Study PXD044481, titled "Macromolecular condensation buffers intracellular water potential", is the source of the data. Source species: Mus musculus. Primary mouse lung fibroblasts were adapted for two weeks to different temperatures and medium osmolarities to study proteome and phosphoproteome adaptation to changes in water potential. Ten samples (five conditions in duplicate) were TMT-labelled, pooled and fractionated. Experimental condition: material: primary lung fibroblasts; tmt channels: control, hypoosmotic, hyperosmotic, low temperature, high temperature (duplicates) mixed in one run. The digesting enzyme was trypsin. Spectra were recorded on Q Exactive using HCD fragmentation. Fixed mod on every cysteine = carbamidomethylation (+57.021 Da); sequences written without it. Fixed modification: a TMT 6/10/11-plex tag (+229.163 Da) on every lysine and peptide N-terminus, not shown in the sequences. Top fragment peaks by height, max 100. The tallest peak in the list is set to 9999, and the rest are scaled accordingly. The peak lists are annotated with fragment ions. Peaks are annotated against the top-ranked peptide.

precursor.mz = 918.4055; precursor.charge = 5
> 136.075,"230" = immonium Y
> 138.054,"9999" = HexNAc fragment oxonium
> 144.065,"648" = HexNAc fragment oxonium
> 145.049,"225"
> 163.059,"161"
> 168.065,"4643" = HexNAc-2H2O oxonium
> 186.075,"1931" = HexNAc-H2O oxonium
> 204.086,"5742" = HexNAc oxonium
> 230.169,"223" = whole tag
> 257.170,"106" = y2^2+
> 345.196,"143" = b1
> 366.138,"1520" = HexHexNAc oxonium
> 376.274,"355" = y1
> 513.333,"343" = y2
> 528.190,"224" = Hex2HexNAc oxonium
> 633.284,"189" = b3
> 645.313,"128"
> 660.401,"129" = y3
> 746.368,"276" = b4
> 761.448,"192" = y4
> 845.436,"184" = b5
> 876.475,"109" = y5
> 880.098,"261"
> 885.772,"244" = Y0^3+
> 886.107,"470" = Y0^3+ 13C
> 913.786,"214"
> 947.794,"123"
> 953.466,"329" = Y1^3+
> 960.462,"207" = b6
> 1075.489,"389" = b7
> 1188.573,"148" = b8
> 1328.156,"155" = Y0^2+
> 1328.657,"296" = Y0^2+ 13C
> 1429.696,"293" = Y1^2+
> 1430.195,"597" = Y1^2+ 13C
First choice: DQCIVDDITYNVNDTFHK, glycosylated (about 1931 Da of glycan, composition uncertain), taking the precursor as the M+2 isotope peak, 90%
Observed mass: 4586.991 Da